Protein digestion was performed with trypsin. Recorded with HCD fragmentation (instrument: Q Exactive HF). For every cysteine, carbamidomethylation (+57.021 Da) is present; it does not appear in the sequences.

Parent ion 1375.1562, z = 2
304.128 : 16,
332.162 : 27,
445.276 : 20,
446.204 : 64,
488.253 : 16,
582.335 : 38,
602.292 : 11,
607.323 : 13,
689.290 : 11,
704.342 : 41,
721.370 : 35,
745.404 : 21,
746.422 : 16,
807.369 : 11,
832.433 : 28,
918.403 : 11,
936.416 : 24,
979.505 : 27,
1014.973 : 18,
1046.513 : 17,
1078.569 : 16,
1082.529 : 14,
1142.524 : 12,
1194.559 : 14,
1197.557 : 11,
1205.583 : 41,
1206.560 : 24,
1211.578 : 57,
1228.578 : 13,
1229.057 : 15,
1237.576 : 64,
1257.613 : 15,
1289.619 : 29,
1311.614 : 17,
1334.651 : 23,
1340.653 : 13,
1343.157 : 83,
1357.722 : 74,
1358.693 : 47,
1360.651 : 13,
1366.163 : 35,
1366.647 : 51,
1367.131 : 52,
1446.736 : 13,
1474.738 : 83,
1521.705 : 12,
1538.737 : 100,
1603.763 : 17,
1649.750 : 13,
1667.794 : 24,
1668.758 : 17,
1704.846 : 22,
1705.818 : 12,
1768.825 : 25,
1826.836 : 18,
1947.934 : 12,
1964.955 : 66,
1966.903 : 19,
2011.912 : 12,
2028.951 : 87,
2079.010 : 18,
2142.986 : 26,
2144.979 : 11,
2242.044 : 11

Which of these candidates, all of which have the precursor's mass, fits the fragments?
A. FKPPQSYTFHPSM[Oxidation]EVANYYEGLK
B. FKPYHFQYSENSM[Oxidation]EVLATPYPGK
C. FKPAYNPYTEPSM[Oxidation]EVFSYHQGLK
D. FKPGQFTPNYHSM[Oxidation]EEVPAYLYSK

(C)

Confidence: 99%
Peak annotations: 1538.74 (y13); 2028.95 (y17); 1474.74 (y13-CH4SO); 1343.16 (precursor-CH4SO 2+); 1964.96 (y17-CH4SO); 446.20 (int PAYN); 1237.58 (y21 2+); 1211.58 (b10); 1366.65 (precursor-NH3 2+); 704.34 (b6-NH3); 582.34 (y5); 721.37 (b6); 1366.16 (precursor-H2O 2+); 832.43 (y7); 332.16 (int PAY); 979.51 (y8); 2142.99 (y18); 1768.83 (y15); 1667.79 (y14); 745.40 (y6); 445.28 (y4); 1014.97 (y17 2+); 1078.57 (y9); 1229.06 (y21-NH3 2+); 1194.56 (b10-NH3); 1082.53 (b9); 1228.58 (y21-H2O 2+); 607.32 (b5); 1649.75 (y14-H2O); 2011.91 (y17-NH3); 1521.71 (y13-NH3); 2242.04 (y19-CH4SO)